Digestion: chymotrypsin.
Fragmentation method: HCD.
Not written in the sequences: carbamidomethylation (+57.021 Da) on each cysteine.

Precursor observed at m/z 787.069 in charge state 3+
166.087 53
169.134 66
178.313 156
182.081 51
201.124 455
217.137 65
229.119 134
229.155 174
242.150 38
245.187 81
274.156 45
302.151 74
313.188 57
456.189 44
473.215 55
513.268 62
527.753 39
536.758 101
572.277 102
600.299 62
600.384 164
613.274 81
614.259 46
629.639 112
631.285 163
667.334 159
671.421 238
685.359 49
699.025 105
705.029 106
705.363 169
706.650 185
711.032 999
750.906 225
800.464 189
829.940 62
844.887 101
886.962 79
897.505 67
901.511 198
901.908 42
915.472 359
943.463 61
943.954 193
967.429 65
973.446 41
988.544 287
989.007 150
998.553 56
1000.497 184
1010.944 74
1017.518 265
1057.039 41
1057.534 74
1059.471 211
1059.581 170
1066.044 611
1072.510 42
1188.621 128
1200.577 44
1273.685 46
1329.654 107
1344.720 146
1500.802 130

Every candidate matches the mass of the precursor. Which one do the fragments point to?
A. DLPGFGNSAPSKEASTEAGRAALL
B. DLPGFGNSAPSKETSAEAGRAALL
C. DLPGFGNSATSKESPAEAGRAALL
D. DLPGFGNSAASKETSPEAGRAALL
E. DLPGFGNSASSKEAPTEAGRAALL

Option A, DLPGFGNSAPSKEASTEAGRAALL. b and y ion matches: 18 for A, 16 for B, 14 for C, 15 for D and 16 for E.

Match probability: 0.99
Peak assignments: y2+ +LL at 245.187 | y6+ at 600.384 | y7+ +A at 671.421 | y8+ +E at 800.464 | y9+ +T at 901.511 | y10+ +S at 988.544 | y11+ +A at 1059.581 | y12+ +E at 1188.621 | y15+ +PSK at 1500.802 | y15++ at 750.906 | y17++ +SA at 829.940 | y18++ +N at 886.962 | y19++ +G at 915.472 | y20++ +F at 989.007 | y21++ +G at 1017.518 | y22++ +P at 1066.044 | y22+++ at 711.032 | b2+ +DL at 229.119 | b17++ at 844.887 | y22-H2O++ at 1057.039 | y22-NH3++ at 1057.534 | a2+ at 201.124 | internal-PGF at 302.151 | internal-PSK at 313.188 | internal-PGFGN at 473.215 | internal-PSKEA at 513.268 | internal-PSKEAS at 600.299